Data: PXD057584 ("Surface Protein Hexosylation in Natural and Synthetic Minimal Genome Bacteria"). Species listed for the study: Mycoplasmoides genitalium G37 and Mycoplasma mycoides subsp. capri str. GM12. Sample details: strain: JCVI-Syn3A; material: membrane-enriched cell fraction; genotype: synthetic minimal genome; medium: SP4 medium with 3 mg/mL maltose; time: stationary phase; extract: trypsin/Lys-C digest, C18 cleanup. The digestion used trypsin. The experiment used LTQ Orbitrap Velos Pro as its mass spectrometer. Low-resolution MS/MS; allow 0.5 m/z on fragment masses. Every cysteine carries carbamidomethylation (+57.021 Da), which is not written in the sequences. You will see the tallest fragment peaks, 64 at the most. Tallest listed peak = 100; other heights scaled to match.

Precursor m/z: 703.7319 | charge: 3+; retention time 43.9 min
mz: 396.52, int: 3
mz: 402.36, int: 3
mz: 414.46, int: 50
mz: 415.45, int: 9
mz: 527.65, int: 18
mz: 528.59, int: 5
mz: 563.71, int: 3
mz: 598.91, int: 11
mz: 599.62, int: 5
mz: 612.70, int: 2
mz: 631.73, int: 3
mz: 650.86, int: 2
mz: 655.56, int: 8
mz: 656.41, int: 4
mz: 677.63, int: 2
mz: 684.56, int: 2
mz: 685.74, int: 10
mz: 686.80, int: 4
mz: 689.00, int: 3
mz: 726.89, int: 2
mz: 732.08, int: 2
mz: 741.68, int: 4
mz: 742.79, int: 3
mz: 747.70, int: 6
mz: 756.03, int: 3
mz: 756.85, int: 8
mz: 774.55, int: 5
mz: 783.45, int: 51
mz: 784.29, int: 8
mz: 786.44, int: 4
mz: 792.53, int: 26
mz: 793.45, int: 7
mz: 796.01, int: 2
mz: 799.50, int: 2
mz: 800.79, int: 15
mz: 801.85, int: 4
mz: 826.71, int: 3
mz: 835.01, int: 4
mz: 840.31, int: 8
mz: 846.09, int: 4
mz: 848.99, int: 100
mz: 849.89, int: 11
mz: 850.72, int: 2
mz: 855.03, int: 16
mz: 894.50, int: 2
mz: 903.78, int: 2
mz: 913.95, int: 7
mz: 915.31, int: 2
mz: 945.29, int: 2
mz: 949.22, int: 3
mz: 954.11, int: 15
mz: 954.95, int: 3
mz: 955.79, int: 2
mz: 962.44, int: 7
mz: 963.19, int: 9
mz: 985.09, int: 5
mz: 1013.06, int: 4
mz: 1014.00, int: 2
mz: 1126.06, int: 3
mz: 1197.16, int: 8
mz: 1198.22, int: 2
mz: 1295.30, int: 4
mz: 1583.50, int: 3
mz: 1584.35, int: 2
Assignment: SVSQPLETGILAIDSAIPIGK (prob. 99%)
Formula: C94H161N23O31; Calculated monoisotopic mass: 2108.1729 Da; Matched intensity: 30%; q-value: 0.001; Neutral mass: 2108.174 Da; Residues whose order the peaks leave open: S1-V2, S3-Q4, P5-L6, T8-L11, P18-K21
Interpreted peaks:
- 396.52: y(4)-H2O
- 402.36: b(4)
- 414.46: y(4)
- 415.45: y(4) isotope
- 527.65: y(5)
- 528.59: y(5) isotope
- 563.71: b(11)++
- 612.70: b(6)
- 655.56: b(13)++
- 685.74: y(7)
- 686.80: y(7) isotope
- 741.68: b(7)
- 756.85: b(15)++
- 800.79: y(8)
- 801.85: y(8) isotope
- 913.95: y(9)
- 962.44: y(19)++
- 1126.06: b(11)